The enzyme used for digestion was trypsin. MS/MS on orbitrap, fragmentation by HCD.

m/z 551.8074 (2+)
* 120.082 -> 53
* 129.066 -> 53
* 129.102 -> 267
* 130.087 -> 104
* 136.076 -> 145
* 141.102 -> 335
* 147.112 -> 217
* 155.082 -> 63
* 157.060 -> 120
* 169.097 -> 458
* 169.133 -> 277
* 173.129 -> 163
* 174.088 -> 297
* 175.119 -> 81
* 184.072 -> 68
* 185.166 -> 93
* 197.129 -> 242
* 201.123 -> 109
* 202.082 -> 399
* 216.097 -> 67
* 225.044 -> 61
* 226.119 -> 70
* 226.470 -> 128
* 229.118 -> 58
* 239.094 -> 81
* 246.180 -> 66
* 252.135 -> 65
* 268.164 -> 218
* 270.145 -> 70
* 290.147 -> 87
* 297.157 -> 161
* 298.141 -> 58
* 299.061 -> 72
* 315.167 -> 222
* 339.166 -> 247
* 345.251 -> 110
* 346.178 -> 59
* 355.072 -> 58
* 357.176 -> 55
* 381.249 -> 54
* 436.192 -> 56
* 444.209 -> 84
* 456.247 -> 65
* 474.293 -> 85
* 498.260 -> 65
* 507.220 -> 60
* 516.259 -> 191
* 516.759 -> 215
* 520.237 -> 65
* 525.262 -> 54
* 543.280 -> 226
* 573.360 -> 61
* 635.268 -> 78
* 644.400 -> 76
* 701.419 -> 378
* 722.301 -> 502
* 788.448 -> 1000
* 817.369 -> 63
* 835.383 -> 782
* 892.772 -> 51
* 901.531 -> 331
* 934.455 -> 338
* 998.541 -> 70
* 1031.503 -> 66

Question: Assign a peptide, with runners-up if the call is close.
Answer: NSLSGAVEVVK
Certainty: 0.99

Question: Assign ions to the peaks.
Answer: 129.102 y1-H2O | 130.087 y1-NH3 | 147.112 y1 | 174.088 a2 | 184.072 b2-H2O | 202.082 b2 | 216.097 internal SGA | 246.180 y2 | 297.157 b3-H2O | 298.141 b3-NH3 | 315.167 b3 | 345.251 y3 | 357.176 internal GAVE | 474.293 y4 | 573.360 y5 | 644.400 y6 | 701.419 y7 | 788.448 y8 | 901.531 y9

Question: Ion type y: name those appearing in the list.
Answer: y1, y2, y3, y4, y5, y6, y7, y8 and y9.

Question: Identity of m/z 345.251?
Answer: For m/z 345.251, the assignment is y3: the last 3 residues (VVK), charge 1+.

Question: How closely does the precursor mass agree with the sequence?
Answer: Theory gives m/z 551.8088; the error is then -2.5 ppm.

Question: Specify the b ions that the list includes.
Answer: b2 and b3.